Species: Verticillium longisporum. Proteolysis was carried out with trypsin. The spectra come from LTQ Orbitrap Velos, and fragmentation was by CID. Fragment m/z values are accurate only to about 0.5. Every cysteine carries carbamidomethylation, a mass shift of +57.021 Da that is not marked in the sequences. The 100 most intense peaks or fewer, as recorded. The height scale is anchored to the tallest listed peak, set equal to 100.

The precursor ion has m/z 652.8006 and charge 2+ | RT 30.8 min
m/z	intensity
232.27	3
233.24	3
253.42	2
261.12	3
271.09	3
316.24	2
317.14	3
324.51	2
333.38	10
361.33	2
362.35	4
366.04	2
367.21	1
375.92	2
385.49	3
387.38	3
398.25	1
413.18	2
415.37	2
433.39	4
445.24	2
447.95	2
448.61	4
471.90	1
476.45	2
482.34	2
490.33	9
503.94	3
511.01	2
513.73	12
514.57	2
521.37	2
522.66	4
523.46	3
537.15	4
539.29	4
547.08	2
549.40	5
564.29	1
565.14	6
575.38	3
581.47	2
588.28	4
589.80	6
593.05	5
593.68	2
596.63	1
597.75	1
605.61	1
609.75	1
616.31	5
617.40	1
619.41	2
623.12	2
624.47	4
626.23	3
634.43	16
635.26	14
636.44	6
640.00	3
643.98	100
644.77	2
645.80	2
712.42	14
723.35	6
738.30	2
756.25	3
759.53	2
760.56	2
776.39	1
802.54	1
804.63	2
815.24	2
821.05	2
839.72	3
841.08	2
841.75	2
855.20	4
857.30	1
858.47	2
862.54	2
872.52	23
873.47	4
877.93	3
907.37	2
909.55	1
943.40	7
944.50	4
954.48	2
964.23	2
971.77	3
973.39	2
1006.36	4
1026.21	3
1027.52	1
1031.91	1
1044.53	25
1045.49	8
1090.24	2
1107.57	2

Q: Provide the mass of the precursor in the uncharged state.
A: Neutral mass: 1303.587 Da; formula: (m/z − 1.00728) × 2.

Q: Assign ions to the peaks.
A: 232.27 y_2, 333.38 y_3, 549.40 y_5, 712.42 y_6, 872.52 y_7, 1044.53 y_9, 362.35 b_3, 433.39 b_4, 316.24 y_3-NH3, 415.37 b_4-H2O, 575.38 b_5-H2O, 954.48 b_8-H2O, 233.24 a_2, 643.98 p-H2O++, 873.47 y_7 iso1, 1045.49 y_9 iso1

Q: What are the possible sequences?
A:
1) LFTACYTDTGR (99%)

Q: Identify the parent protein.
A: beta-glucosidase (BN1708_005852, A0A0G4MEI7), residues 864 to 874 (not unique: other genes encoding it, 6).

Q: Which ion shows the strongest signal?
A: The identity of the m/z 643.98 peak is p-H2O++: the whole peptide after loss of water.

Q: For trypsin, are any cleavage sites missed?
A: No missed cleavages.